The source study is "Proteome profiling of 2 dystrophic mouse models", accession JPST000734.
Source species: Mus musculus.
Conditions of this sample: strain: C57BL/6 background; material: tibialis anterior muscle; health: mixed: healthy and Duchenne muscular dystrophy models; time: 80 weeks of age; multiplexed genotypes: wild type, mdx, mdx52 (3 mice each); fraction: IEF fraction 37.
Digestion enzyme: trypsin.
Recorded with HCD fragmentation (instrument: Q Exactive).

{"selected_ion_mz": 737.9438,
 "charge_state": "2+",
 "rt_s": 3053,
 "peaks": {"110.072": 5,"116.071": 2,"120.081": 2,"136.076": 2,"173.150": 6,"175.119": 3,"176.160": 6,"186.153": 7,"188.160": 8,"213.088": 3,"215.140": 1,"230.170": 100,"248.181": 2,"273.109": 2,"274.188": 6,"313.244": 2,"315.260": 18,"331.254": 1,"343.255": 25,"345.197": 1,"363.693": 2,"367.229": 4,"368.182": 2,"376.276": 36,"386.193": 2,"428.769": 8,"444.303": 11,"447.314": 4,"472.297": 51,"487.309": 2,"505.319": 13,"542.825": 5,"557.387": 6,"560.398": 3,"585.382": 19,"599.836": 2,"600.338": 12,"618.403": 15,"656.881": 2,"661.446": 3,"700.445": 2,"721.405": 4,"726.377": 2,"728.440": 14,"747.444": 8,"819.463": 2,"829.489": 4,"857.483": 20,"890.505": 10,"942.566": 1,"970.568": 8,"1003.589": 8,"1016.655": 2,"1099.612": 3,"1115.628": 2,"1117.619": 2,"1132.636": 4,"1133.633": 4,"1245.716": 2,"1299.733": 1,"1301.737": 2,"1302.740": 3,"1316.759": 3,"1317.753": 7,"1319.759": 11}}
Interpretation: [TMT6plex]-LEIE[Methyl]ELEK[TMT6plex]
Confidence in the match: 90%
Theoretical neutral mass: 1473.8696 Da; Precursor mass error: +2.3 ppm; Explained intensity: 73%; Cleavages seen: 7 of 7; From protein: Titin (Ttn, A2ASS6); Position in protein: 9512-9519; Taxon: Mus musculus; Precursor neutral mass: 1473.873 Da
Peaks accounted for: y1 = 376.276, y2 = 505.319, y3 = 618.403, y4 = 747.444, y5 = 890.505, y6 = 1003.589, y7 = 1132.636, b1 = 343.255, b2 = 472.297, b3 = 585.382, b4 = 728.440, b5 = 857.483, b6 = 970.568, b7 = 1099.612, y2-H2O = 487.309, a1 = 315.260, a2 = 444.303, a3 = 557.387, a4 = 700.445, a5 = 829.489, a6 = 942.566, int(E[Methyl]E) = 273.109, int(EIE[Methyl]-H2O) = 368.182, int(EIE[Methyl]) = 386.193, cleaved tag = 230.170, y7 iso1 = 1133.633